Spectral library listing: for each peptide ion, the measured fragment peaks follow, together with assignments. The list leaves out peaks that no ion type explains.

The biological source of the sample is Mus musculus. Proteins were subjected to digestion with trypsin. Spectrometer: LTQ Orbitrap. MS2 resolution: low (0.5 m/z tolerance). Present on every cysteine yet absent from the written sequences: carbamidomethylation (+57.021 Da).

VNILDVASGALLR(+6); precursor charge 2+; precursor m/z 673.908
[
	407.4 [15%] [y3]
	535.4 [40%] [y5]
	622.6 [31%] [y6]
	665.0 [100%] [p-18^2+]
	693.4 [27%] [y7]
	812.7 [13%] [b8]
	907.7 [24%] [y9]
	1020.6 [20%] [y10]
	1053.5 [16%] [b11]
]
Posterior probability: 99%

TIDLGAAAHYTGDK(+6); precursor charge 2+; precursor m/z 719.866
[
	330.2 [17%] [b3]
	426.3 [18%] [y4]
	482.1 [9%] [b5-18]
	498.9 [15%] [y10^2+]
	553.3 [12%] [b6-18]
	555.5 [60%] [y11^2+]
	589.2 [23%] [y5]
	590.4 [10%] [y5 13C]
	613.0 [100%] [y12^2+]
	624.3 [10%] [b7-18]
	695.3 [12%] [b8-18]
	710.7 [53%] [p-18^2+]
	797.5 [41%] [y7]
	798.4 [14%] [y7 13C]
	850.5 [16%] [b9]
	851.5 [10%] [b9 13C]
	868.4 [35%] [y8]
	869.4 [21%] [y8 13C]
	939.4 [29%] [y9]
	940.5 [11%] [y9 13C]
	996.6 [55%] [y10]
	997.5 [38%] [y10 13C]
	1013.6 [14%] [b10]
	1014.5 [9%] [b10 13C]
	1109.5 [17%] [y11]
	1110.5 [13%] [y11 13C]
	1114.7 [9%] [b11]
	1224.5 [26%] [y12]
	1225.6 [19%] [y12 13C]
]
Posterior probability: 99%

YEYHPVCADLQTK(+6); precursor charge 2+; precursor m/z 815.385
[
	412.3 [3%] [y7-18^2+]
	495.4 [14%] [y4]
	519.4 [3%] [y9^2+]
	565.3 [11%] [a4]
	575.2 [3%] [b4-18]
	578.8 [8%] [y10-18^2+]
	588.0 [13%] [y10^2+]
	593.2 [18%] [b4]
	594.3 [3%] [b4 13C]
	669.3 [14%] [y11^2+]
	789.3 [5%] [b6]
	806.3 [10%] [p-18^2+]
	841.4 [6%] [y7]
	940.4 [4%] [y8]
	1037.5 [100%] [y9]
	1038.5 [27%] [y9 13C]
	1135.4 [18%] [b9]
	1136.5 [6%] [b9 13C]
	1174.6 [5%] [y10]
	1248.5 [3%] [b10]
	1376.5 [7%] [b11]
]
Posterior probability: 99%